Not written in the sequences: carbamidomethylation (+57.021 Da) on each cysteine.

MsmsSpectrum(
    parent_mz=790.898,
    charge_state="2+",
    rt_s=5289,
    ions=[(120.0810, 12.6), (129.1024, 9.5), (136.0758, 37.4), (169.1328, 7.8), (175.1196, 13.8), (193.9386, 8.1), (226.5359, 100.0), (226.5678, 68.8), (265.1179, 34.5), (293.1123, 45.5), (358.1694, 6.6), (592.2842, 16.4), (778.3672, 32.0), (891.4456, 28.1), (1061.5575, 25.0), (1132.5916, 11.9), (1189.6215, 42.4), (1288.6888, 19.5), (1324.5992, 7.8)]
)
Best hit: YEVGAGLLWNAMTR
ID confidence: almost certain
PTMs: none | Matched intensity: 58% | Protein match: FAD/NAD-binding domain-containing protein (FOMPIDRAFT_143501, S8F254) | Protein positions: 491-504
Peaks accounted for: 136.0758 is immonium Y, 175.1196 is y1, 265.1179 is a2, 293.1123 is b2, 592.2842 is y5, 778.3672 is y6, 891.4456 is y7, 1061.5575 is y9, 1132.5916 is y10, 1189.6215 is y11, 1288.6888 is y12

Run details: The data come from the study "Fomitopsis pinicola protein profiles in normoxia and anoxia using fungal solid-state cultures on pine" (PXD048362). The biological source of the sample is Fomitopsis pinicola. Proteins were digested with trypsin. Instrument = Orbitrap Exploris 480.